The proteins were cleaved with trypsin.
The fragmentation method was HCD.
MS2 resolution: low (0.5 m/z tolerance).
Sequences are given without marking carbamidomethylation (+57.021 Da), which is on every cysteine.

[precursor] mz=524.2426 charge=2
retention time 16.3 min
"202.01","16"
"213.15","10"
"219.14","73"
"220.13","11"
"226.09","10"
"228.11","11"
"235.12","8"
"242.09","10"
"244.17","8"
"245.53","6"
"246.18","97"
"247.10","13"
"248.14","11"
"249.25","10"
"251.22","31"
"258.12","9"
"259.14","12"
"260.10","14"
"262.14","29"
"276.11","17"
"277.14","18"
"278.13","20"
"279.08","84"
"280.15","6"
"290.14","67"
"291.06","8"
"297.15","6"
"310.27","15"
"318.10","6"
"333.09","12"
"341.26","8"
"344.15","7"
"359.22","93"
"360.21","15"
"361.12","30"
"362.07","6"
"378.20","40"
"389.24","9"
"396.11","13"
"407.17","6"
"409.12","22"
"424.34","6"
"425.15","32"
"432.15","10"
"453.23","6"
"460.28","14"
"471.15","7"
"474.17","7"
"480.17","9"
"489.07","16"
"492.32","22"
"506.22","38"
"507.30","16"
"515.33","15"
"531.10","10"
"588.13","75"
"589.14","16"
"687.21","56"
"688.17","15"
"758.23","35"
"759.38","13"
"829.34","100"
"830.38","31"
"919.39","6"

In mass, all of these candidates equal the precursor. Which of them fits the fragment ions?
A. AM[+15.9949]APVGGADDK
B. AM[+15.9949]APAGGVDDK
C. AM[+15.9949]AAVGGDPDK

Answer: C
Matched ions (b and y): 6 for A, 7 for B and 14 for C.

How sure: almost certain, 99%
Ions assigned:
- 829.34: y9
- 359.22: y3
- 588.13: y6
- 219.14: b2
- 290.14: b3
- 687.21: y7
- 758.23: y8
- 830.38: y9 M+1
- 361.12: b4
- 262.14: y2 or a3
- 589.14: y6 M+1
- 688.17: y7 M+1
- 360.21: y3 M+1
- 515.33: precursor-H2O++
- 460.28: b5
- 759.38: y8 M+1
- 333.09: a4
- 531.10: y5
- 244.17: y2-H2O
- 474.17: y4
- 362.07: b4 M+1